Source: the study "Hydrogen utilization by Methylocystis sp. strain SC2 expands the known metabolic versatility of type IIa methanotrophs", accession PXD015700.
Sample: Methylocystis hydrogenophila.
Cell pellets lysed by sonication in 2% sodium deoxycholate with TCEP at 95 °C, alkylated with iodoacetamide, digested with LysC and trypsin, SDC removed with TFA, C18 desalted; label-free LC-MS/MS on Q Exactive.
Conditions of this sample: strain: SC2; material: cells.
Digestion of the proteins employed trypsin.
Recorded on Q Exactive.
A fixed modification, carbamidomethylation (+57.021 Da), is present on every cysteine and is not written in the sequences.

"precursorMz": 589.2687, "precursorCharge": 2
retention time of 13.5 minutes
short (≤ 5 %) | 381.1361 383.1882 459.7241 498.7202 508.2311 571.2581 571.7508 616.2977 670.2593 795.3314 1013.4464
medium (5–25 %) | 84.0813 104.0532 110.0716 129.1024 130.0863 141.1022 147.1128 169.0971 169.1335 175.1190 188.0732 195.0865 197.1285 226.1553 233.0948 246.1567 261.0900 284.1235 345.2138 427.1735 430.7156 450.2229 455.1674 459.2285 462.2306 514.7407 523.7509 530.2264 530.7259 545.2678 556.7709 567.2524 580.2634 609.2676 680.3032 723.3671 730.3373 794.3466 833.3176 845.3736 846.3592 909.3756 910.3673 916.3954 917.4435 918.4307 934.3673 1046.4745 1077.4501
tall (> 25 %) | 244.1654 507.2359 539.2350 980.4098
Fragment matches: 147.1128 -> y1 +K, 244.1654 -> y2 +P, 345.2138 -> y3 +T, 723.3671 -> y6 +SQY, 430.7156 -> y7^2 +H, 917.4435 -> y8 +G, 459.2285 -> y8^2, 1046.4745 -> y9 +E, 523.7509 -> y9^2, 261.0900 -> b2 +ME, 455.1674 -> b4 +GH, 670.2593 -> b6 +SQ, 833.3176 -> b7 +Y, 934.3673 -> b8 +T, 129.1024 -> y1-H2O, 130.0863 -> y1-NH3, 226.1553 -> y2-H2O, 450.2229 -> y8-H2O^2, 514.7407 -> y9-H2O^2, 233.0948 -> a2, 427.1735 -> a4, 580.2634 -> parent-H2O^2, 84.0813 -> Imm-K-NH3, 104.0532 -> Imm-M, 110.0716 -> Imm-H
Top candidate: MEGHSQYTPK [confident]
Molecular formula: C50H76N14O17S; Calculated mass: 1176.5234 Da; Precursor error: -0.4 ppm; Bonds covered: 8 of 9; Neutral mass: 1176.523 Da
Another precursor seems to contribute: VPADNAM[Oxidation]SEAR/2 at m/z 588.77, with 175.1190 -> y1, 197.1285 -> b2, 246.1567 -> y2, 462.2306 -> y4, 609.2676 -> y5, 680.3032 -> y6, 794.3466 -> y7, 909.3756 -> y8, 980.4098 -> y9